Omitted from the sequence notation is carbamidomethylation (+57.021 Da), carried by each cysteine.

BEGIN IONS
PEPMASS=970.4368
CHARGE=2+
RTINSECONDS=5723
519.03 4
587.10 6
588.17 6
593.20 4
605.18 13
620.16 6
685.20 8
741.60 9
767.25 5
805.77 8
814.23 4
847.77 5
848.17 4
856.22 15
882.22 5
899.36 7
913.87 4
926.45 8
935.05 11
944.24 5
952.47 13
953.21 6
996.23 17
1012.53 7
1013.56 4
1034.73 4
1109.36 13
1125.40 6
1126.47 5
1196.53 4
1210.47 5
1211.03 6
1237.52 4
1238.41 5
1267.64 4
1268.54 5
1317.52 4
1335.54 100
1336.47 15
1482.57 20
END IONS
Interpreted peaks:
519.03: y4
587.10: b5-H2O
605.18: b5
620.16: y5
685.20: b6-NH3
741.60: y12²⁺
767.25: y6
805.77: y13²⁺
814.23: b7-NH3
856.22: y14²⁺
882.22: y7
926.45: b8-H2O
944.24: b8
996.23: y8
1109.36: y9
1238.41: y10
1317.52: y11-H2O
1335.54: y11
1336.47: y11 isotope
1482.57: y12
Candidates:
1) DLTQFPELNDFTDDNR 0.99
Mods: none
Chemical formula: C83H122N22O32
Theoretical neutral mass: 1938.8595 Da
Share of listed intensity explained: 70%

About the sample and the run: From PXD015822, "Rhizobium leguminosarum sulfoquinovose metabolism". Origin (species): Rhizobium cf. leguminosarum. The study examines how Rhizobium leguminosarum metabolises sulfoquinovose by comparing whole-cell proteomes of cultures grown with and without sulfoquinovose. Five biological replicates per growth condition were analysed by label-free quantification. Sample details: material: whole cell lysate; treatment: sulfoquinovose. Enzyme: trypsin. Setup: LTQ Orbitrap Elite, CID. The fragment scans are low resolution (about ±0.5 m/z).